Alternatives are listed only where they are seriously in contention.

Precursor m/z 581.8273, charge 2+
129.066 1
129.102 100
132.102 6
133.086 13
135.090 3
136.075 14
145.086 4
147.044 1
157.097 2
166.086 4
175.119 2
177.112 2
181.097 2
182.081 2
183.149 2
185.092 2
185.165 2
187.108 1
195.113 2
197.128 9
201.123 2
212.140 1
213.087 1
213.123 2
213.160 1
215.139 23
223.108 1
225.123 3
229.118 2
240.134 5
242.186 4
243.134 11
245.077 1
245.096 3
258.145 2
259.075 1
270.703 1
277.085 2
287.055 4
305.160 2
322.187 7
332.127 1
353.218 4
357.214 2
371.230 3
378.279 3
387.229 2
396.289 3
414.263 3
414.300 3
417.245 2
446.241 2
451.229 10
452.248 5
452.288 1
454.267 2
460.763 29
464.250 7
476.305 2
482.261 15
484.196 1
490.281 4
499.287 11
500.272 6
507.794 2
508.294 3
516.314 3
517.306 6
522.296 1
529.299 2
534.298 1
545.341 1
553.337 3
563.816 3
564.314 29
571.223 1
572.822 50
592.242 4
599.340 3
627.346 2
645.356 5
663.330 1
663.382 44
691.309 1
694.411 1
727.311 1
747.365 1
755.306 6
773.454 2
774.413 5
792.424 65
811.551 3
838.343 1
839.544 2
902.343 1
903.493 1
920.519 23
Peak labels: y6+ at 792.42, precursor-H2O++ at 572.82, y5+ at 663.38, y4+ at 564.31, y7++ at 460.76, a2+ at 215.14, y7+ at 920.52, b4-H2O+ at 482.26, b2+ at 243.13, b8++ at 499.29, y3+ at 451.23, y2+ at 322.19, b4+ at 500.27, y8++ at 517.31, y6-H2O+ at 774.41, y7-NH3++ at 452.25, internal KE-H2O at 240.13, b3-H2O+ at 353.22, b8-H2O++ at 490.28, internal LK at 242.19, y1+ at 166.09, b2-H2O+ at 225.12, b3+ at 371.23, b5+ at 599.34, internal EV-CO at 201.12, internal KEV at 357.21, y2-NH3+ at 305.16, internal EV at 229.12, internal VI-CO at 185.17, internal KE at 258.15, y7-NH3+ at 903.49, internal VI at 213.16, b6-H2O+ at 694.41
Hits:
* ELKEVIERF (confident)
Modified residues: none | Chemical formula: C53H87N13O16 | Mass error: +0.6 ppm | Matched intensity: 59% | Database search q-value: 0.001 | Protein: Histone-lysine N-methyltransferase KMT5B (KMT5B, Q4FZB7) | Location: 136-144 | Protein's organism: Homo sapiens

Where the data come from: The biological material was derived from Homo sapiens. Sample details: strain: LP-1; material: cell line MHC class I immunopeptides; extract: 35% acetonitrile C18 elution. The peptides were analyzed without enzymatic digestion. The measurements used Q Exactive as the mass spectrometer and HCD for fragmentation.